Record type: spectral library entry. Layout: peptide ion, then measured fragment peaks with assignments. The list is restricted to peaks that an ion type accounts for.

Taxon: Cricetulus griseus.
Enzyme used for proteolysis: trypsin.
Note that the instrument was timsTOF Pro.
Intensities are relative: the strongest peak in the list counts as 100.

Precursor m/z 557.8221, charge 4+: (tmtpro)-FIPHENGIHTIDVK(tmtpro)
110.072;100.0 <H immonium>
120.079;25.0 <F immonium>
305.214;3.3 <whole tag>
424.288;10.9 <a1>
451.316;4.5 <y1>
452.283;31.4 <b1>
535.225;8.1 <int(PHENG)>
537.369;8.1 <a2>
565.364;40.3 <b2>
662.417;3.2 <b3>
665.411;4.5 <y3>
799.478;8.3 <b4>
1042.562;7.3 <b6>
1099.575;14.5 <b7>
Assignment confidence: 0.99